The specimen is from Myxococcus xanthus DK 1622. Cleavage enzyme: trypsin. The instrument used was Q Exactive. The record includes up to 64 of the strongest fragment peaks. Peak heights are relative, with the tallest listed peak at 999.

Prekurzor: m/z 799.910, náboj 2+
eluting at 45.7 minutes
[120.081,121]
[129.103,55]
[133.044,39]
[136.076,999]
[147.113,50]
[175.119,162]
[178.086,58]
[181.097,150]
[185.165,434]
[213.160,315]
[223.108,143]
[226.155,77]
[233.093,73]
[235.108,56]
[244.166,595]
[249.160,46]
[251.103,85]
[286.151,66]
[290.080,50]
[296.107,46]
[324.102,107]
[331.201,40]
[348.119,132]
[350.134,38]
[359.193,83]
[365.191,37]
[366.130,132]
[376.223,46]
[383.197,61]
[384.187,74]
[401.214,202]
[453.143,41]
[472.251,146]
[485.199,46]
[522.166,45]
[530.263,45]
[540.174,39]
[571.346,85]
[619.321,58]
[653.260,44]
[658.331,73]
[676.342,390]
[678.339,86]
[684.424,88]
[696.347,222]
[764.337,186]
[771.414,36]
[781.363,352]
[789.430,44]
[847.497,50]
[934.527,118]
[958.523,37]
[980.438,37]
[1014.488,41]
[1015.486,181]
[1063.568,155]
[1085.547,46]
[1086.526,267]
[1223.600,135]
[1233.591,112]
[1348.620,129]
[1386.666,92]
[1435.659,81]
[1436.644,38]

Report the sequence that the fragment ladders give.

For the precursor at m/z 799.910 in charge state 2+, the neutral mass is 1597.805 Da.

Stepping through the y ions from the C-terminus, beginning from water plus a proton (19.018):
y1 147.113: +128.095 = K
y2 244.166: +97.053 = P
y3 359.193: +115.027 = D
y5 571.346: +212.153 = a gap that fits L/I + V (order open)
y6 684.424: +113.078 = L/I
y7 847.497: +163.073 = Y
y8 934.527: +87.030 = S
y9 1063.568: +129.041 = E
y10 1223.600: +160.032 = C(+57.02)
y11 1386.666: +163.066 = Y
Mass difference, last y ion to MH+: 212.15 = a gap that fits L/I + V (order open)

Reading the b ions from the N-terminus, with a proton (1.007) as the start:
b2 213.160: +212.153 = a gap that fits L/I + V (order open)
b3 376.223: +163.063 = Y

What the steps support is [212.153]YC[Carbamidomethyl]ESYL[212.153]DPK; they leave the rest open. Mass does not tell L from I, so L stands for either.

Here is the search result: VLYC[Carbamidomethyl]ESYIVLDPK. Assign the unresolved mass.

- VL: calculated 212.152, observed 212.153
- VL: calculated 212.152, observed 212.153
The whole peptide comes to 1597.806 Da, against 1597.805 measured.

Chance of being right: 99%
Fragment ions:
y1-H2O: 129.103
imm C(cam): 133.044
imm Y: 136.076
y1: 147.113
a2: 185.165
b2: 213.160
y2-H2O: 226.155
y2: 244.166
y3: 359.193
b3: 376.223
int YC[Carbamidomethyl]E: 453.143
int YC[Carbamidomethyl]ES: 540.174
y5: 571.346
y6: 684.424
y7: 847.497
y8: 934.527
y9: 1063.568
y10: 1223.600
y11: 1386.666